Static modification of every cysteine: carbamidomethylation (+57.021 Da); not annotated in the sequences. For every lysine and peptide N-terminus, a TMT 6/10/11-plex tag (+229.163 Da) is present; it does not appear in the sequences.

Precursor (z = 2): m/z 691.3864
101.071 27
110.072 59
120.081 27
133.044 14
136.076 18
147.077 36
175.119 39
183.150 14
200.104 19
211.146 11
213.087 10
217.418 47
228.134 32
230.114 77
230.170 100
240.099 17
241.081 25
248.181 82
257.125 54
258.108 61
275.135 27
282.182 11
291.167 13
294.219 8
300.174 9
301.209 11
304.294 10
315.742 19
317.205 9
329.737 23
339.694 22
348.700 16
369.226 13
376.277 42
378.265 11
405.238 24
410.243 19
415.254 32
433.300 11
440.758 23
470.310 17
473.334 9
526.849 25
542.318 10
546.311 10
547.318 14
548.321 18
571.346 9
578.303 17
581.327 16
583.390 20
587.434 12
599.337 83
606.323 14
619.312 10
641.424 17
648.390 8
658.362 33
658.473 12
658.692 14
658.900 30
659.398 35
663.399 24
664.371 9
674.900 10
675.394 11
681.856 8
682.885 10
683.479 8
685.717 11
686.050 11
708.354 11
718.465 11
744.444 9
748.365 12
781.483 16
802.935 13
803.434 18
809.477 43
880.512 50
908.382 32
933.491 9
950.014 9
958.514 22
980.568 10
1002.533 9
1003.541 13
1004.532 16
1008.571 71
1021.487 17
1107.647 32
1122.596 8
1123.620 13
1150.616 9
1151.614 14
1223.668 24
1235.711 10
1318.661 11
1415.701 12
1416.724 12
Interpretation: GQPSPLAQVQQ
Chance of being right: 99%
Calculated monoisotopic mass: 1380.7564 Da; Precursor error: +1.3 ppm; Share of listed intensity explained: 32%; Bonds covered: 7 of 10; Organism: Rattus norvegicus; Measured neutral mass: 1380.758 Da; Stretches of unproven order: G1-Q2, P3-S4, P5-L6
Identified fragments: imm(Q) (101.071), y(1) (147.077), cleaved tag (230.170), y(2)-H2O (257.125), y(2)-NH3 (258.108), y(2) (275.135), internal-PLA (282.182), internal-PLAQ (410.243), b(2) (415.254), a(4) (571.346), b(4)-H2O (581.327), b(4) (599.337), precursor-NH3(2+) (682.885), a(6) (781.483), b(6) (809.477), b(7) (880.512), b(8) (1008.571), b(9) (1107.647), b(10) (1235.711)

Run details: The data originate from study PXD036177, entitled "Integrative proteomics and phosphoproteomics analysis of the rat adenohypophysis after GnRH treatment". In terms of species, the sample is from Rattus norvegicus. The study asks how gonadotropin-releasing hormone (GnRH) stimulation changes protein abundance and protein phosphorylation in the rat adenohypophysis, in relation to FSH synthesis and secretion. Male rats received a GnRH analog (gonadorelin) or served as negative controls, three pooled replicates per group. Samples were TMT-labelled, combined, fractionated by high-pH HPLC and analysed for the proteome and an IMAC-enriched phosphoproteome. Digestion protease: trypsin. Run on Q Exactive HF, fragmented with HCD.